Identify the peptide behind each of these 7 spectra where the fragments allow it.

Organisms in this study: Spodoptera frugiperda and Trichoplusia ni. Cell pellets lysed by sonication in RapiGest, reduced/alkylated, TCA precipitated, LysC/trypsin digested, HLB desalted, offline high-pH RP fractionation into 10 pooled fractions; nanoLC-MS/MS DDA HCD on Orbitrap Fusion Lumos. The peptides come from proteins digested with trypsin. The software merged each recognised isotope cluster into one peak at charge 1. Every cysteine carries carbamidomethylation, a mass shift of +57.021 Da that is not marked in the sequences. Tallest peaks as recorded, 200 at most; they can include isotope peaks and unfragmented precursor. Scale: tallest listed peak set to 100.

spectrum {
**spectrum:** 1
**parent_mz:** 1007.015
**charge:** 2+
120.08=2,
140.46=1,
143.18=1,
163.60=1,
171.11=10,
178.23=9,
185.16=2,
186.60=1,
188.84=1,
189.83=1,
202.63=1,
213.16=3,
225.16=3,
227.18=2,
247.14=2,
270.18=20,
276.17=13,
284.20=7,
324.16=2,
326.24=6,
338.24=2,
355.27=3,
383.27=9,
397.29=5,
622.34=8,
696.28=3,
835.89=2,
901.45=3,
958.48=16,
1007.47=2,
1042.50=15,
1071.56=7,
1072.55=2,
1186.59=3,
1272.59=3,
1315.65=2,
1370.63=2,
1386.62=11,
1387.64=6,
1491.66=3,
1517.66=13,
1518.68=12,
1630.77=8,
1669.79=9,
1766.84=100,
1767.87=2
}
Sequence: VAVLLMDTQGTFDSTSTVK (prob. 90%)
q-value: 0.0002
Taxon: Trichoplusia ni
Annotated peaks: 120.08 [immonium F], 171.11 [b2], 270.18 [b3], 284.20 [int. AVL], 326.24 [int. VLL], 355.27 [a4], 383.27 [b4], 622.34 [y6], 1042.50 [y10], 1386.62 [y13], 1387.64 [y13 isotope], 1517.66 [y14], 1630.77 [y15], 1767.87 [b17]

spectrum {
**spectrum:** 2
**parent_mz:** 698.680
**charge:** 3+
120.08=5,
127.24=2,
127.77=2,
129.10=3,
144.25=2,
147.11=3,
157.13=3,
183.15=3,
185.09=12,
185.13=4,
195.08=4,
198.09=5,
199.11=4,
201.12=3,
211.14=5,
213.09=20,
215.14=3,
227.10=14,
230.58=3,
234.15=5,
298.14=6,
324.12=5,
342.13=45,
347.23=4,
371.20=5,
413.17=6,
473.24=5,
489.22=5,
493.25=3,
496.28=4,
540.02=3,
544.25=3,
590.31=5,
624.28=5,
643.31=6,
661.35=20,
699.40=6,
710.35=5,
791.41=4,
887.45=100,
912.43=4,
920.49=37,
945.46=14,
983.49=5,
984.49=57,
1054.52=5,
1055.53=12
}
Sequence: IADALTFSTSAEPEAAGDSLK (prob. 90%)
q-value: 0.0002
Taxon: Trichoplusia ni
Annotated peaks: 120.08 [immonium F], 129.10 [y1-H2O], 147.11 [y1], 157.13 [a2], 185.13 [b2], 298.14 [int. AEP], 347.23 [y3], 371.20 [b4], 590.31 [y6], 661.35 [y7], 887.45 [y9]

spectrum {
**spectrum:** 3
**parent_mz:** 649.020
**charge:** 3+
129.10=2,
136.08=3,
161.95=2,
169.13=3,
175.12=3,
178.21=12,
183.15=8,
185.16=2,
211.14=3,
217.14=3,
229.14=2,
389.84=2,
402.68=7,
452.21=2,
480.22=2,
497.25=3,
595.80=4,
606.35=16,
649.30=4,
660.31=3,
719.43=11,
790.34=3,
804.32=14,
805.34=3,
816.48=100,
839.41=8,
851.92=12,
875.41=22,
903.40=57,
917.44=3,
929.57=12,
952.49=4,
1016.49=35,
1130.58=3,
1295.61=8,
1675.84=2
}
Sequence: LM[Oxidation]YHDQVIIPLSTTGLK (prob. 90%)
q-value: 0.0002
Annotated peaks: 129.10 [y1-H2O], 136.08 [immonium Y], 183.15 [int. IP-CO], 211.14 [int. IP], 402.68 [b6(2+)], 452.21 [b7(2+)], 480.22 [int. HDQV], 497.25 [b4-CH4SO], 606.35 [y6], 719.43 [y7], 816.48 [y8], 839.41 [b7-CH4SO], 875.41 [a7], 903.40 [b7], 929.57 [y9], 952.49 [b8-CH4SO], 1016.49 [b8]

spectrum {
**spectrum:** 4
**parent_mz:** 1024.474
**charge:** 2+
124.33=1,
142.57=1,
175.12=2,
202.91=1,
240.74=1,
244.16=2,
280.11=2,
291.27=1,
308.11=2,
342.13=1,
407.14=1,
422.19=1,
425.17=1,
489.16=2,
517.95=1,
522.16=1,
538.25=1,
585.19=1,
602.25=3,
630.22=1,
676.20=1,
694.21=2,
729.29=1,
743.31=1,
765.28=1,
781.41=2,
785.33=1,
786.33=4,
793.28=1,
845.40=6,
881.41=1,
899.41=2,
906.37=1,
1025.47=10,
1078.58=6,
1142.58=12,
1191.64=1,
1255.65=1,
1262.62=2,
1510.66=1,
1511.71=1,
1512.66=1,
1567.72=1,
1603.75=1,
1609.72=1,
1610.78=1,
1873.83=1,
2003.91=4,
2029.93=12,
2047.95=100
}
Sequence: VGDDCM[Oxidation]VLPTVPEDM[Oxidation]IPK (prob. 90%)
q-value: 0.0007
Taxon: Trichoplusia ni
Annotated peaks: 244.16 [y2], 630.22 [b6-CH4SO], 676.20 [b6-H2O], 694.21 [b6], 729.29 [b7-CH4SO], 765.28 [a7], 781.41 [y7-CH4SO], 793.28 [b7], 845.40 [y7], 906.37 [b8], 1078.58 [y10-CH4SO], 1142.58 [y10], 1255.65 [y11], 1873.83 [y16-H2O]

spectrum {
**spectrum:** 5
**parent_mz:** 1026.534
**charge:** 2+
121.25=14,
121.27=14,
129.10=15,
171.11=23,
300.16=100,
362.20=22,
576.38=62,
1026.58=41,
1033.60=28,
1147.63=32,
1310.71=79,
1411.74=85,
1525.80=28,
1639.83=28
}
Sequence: LGELNNTYNNETISTLKK (prob. 99%)
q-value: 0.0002
Taxon: Trichoplusia ni
Annotated peaks: 129.10 [y1-H2O], 171.11 [b2], 300.16 [b3], 576.38 [y5], 1033.60 [y9], 1147.63 [y10], 1310.71 [y11], 1411.74 [y12], 1525.80 [y13], 1639.83 [y14]

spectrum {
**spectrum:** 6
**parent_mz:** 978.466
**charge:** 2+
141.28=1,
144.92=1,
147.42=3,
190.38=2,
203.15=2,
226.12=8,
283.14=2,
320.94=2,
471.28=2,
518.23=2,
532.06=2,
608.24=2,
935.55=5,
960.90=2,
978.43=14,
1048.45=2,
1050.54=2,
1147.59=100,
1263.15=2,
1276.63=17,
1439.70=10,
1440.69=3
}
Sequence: YAGPQYEPGGYATAVQQR (prob. 60%)
Annotated peaks: 226.12 [int. PQ], 283.14 [int. GPQ], 518.23 [int. PQYE], 1050.54 [y10], 1147.59 [y11], 1276.63 [y12], 1439.70 [y13]

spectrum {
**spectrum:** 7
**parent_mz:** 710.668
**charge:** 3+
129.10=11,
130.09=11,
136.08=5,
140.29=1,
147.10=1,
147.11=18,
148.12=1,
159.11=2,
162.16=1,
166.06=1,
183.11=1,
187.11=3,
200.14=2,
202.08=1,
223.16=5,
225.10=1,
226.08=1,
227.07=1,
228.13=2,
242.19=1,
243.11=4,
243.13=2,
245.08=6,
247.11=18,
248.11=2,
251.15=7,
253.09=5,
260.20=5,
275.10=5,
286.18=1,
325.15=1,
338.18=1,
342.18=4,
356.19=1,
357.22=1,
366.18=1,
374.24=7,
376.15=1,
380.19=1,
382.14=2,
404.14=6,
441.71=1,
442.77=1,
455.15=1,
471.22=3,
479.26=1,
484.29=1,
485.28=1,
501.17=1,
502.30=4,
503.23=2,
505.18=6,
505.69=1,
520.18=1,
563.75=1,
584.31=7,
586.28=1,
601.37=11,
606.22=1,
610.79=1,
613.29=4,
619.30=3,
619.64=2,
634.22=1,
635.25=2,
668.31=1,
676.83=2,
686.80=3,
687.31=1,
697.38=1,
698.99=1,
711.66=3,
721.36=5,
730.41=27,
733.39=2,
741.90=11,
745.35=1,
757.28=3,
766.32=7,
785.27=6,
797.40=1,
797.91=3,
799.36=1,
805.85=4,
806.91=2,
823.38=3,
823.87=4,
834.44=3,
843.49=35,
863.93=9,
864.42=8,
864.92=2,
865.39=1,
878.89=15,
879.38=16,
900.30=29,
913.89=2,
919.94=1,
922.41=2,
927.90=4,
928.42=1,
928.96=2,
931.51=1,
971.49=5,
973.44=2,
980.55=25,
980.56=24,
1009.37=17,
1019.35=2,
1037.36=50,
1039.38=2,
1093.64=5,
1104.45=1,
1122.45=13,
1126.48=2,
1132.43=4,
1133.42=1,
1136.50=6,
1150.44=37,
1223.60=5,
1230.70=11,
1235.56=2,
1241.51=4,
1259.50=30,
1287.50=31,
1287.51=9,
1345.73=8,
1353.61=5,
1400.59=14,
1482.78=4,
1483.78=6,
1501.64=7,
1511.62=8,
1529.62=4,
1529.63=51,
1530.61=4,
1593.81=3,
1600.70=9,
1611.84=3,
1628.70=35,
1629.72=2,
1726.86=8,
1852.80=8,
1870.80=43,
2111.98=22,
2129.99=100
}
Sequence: [Gln->pyro-Glu]-QYEDEHDHLHLEVQNIK (prob. 99%)
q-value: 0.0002
Taxon: Trichoplusia ni
Annotated peaks: 129.10 [y1-H2O], 130.09 [y1-NH3], 136.08 [immonium Y], 147.11 [y1], 148.12 [y1 isotope], 200.14 [int. VQ-CO], 223.16 [int. HL-CO], 225.10 [int. HD-CO], 227.07 [int. ED-H2O], 228.13 [int. VQ], 242.19 [y2-H2O], 243.11 [int. QN], 243.13 [int. LE], 245.08 [int. ED], 247.11 [a2], 248.11 [a2 isotope], 251.15 [int. HL], 253.09 [int. HD], 260.20 [y2], 275.10 [b2], 342.18 [int. VQN], 356.19 [int. QNI], 357.22 [y3-NH3], 366.18 [int. DHL], 374.24 [y3], 376.15 [a3], 380.19 [int. HLE], 382.14 [int. DEH], 404.14 [b3], 471.22 [int. EVQN], 479.26 [int. HLEV], 484.29 [y4-H2O], 485.28 [y4-NH3], 502.30 [y4], 503.23 [int. HDHL], 601.37 [y5], 619.30 [y15(3+)], 619.64 [y15(3+) isotope], 635.25 [b10-H2O(2+)], 730.41 [y6], 733.39 [y12-NH3(2+)], 741.90 [y12(2+)], 757.28 [a6], 785.27 [b6], 797.91 [y13-NH3(2+)], 805.85 [b13-H2O(2+)], 843.49 [y7], 863.93 [y14(2+)], 864.42 [y14(2+) isotope], 864.92 [y14(2+) 2nd isotope], 878.89 [b14(2+)], 900.30 [b7], 919.94 [y15-NH3(2+)], 980.55 [y8], 1009.37 [a8], 1019.35 [b8-H2O], 1037.36 [b8], 1093.64 [y9], 1122.45 [a9], 1132.43 [b9-H2O], 1133.42 [b9-NH3], 1150.44 [b9], 1230.70 [y10], 1259.50 [a10], 1287.50 [b10], 1345.73 [y11], 1400.59 [b11], 1482.78 [y12], 1483.78 [y12 isotope], 1501.64 [a12], 1511.62 [b12-H2O], 1529.63 [b12], 1593.81 [y13-H2O], 1600.70 [a13], 1611.84 [y13], 1628.70 [b13], 1726.86 [y14], 1852.80 [b15-H2O], 1870.80 [b15], 2129.99 [precursor]